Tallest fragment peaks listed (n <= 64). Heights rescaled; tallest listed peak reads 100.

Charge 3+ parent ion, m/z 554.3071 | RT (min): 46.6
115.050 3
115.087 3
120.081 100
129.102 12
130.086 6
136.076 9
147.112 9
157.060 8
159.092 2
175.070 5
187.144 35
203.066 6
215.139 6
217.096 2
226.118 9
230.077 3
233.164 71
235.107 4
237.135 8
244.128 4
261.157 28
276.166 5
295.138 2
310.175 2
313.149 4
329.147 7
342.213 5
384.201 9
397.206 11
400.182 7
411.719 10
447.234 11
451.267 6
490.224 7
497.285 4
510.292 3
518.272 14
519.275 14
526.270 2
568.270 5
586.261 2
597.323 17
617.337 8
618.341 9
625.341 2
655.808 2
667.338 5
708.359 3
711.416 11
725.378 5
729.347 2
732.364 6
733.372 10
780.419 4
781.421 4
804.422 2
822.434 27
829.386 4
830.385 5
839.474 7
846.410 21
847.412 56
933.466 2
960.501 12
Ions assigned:
  147.11 y1
  310.18 y2
  397.21 y3
  510.29 y4
  597.32 y5
  725.38 y6
  822.43 y7
  411.72 y7(2+)
  215.14 b2
  451.27 b4
  711.42 b6
  839.47 b7
  129.10 y1-18
  130.09 y1-17
  708.36 y6-17
  804.42 y7-18
  933.47 y8-17
  187.14 a2
  226.12 int. QP
  233.16 int. FL-28
  237.14 int. VH
  261.16 int. FL
  295.14 int. PQS-18
  313.15 int. PQS
  384.20 int. VHF
  497.29 int. IVHF
  120.08 F immonium
  136.08 Y immonium
Best hit: TIVHFLQPQSISYK
Match probability: 0.99
Lower-ranked matches: none
PTMs: none | Elemental formula: C78H121N19O21 | Calculated monoisotopic mass: 1659.8984 Da | Cleavages seen: 10 of 13 | Protein: Putative Xaa-Pro aminopeptidase FRA1 (FRA1, Q07825) | Taxon: Saccharomyces cerevisiae | Precursor neutral mass: 1659.899 Da

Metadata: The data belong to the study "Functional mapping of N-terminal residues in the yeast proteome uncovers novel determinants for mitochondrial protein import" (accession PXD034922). Source organism: Saccharomyces cerevisiae. Experimental condition: strain: BY4741; material: cells; genotype: ARD1-protein A tagged; treatment: bait Ard1p (NatA); extract: IgG affinity purification of translating ribosomes (sel-TRAP). The digestion used trypsin. Run on Q Exactive, fragmented with HCD.